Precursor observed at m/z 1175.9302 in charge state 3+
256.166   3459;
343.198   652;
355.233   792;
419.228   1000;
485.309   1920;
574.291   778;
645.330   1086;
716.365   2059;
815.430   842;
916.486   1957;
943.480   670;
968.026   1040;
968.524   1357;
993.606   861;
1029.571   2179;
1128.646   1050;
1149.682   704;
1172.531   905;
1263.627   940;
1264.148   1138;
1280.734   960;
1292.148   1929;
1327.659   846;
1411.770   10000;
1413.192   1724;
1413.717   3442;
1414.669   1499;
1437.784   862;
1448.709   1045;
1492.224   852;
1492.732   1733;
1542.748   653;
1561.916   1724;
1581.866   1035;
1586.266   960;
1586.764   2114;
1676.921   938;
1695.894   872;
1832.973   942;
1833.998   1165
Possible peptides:
1. GVVVSTSAGNAGPFFGNMHNGIPWVLTVAAGNIDR [99%]
Modified residues: none
Theoretical neutral mass: 3524.7623 Da
Neutral mass: 3524.769 Da
Stretches of unproven order: G1-V3, S7-A8, G9-N10, P13-G16, N17-M18, G21-I22, P23-W24, G31-R35
Peak annotations:
256.166 b3
343.198 internal-TVAA
355.233 b4
574.291 y5
645.330 y6
716.365 y7
815.430 y8
916.486 y9
943.480 b11
1029.571 y10
1128.646 y11
1263.627 y23^2+
1292.148 y24^2+
1327.659 y25^2+
1411.770 y13
1413.192 y27^2+
1448.709 b16
1492.224 y29^2+
1492.732 y29^2+ 13C
1542.748 y30^2+
1581.866 y15
1586.266 y31^2+
1586.764 y31^2+ 13C
1695.894 y16
1832.973 y17

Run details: The peptides result from digestion with trypsin. The mass spectrometer used for acquisition was Q Exactive HF.